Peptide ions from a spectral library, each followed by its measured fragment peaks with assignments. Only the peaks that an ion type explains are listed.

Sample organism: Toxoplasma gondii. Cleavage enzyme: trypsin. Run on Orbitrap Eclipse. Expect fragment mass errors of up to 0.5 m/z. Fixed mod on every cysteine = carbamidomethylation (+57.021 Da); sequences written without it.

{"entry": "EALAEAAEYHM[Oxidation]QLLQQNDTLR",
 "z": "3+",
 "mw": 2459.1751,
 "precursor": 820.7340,
 "peaks": [[136.11, 19.3, "Imm-Y"], [173.12, 41.6, "a2"], [175.17, 28.4, "y1"], [183.12, 28.2, "b2-H2O"], [201.09, 97.8, "b2"], [296.21, 47.9, "b3-H2O"], [314.19, 34.5, "b3"], [367.27, 26.0, "b4-H2O"], [385.27, 19.5, "b4"], [389.38, 33.4, "y3"], [496.27, 17.6, "b5-H2O"], [618.43, 30.1, "y5"], [746.45, 44.4, "y6"], [757.27, 39.5, "y12(2+)"], [838.65, 31.7, "y13(2+)"], [874.49, 60.4, "y7"], [875.46, 31.0, "y7 13C"], [938.73, 58.1, "y15(2+)"], [948.62, 17.2, "b9"], [974.31, 81.6, "y16(2+)"], [987.62, 62.8, "y8"], [988.69, 29.6, "y8 13C"], [1038.92, 72.5, "y17(2+)"], [1074.33, 100.0, "y18(2+)"], [1100.71, 30.2, "y9"], [1130.85, 30.7, "y19(2+)"], [1228.83, 31.7, "y10"]]}
Conf.: 99%

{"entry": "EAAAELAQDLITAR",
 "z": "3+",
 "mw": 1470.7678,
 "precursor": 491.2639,
 "peaks": [[173.13, 12.6, "a2"], [175.13, 31.0, "y1"], [183.14, 18.5, "b2-H2O"], [201.08, 34.4, "b2"], [244.10, 14.4, "a3"], [246.20, 12.4, "y2"], [272.16, 17.8, "b3"], [315.23, 15.9, "a4"], [325.17, 19.3, "b4-H2O"], [330.21, 12.0, "y3-NH3"], [343.20, 16.1, "b4"], [347.18, 67.4, "y3"], [460.38, 100.0, "y4"], [461.34, 32.4, "y4 13C"], [472.27, 20.6, "b5"], [567.33, 17.3, "b6-H2O"], [573.44, 44.0, "y5"], [574.41, 21.1, "y5 13C"], [585.36, 26.7, "b6"], [586.40, 12.7, "b6 13C"], [688.50, 70.2, "y6"], [689.52, 28.2, "y6 13C"], [799.51, 17.6, "y7-NH3"], [816.58, 24.0, "y7"], [817.54, 11.6, "y7 13C"], [887.66, 15.6, "y8"]]}
Conf.: 99%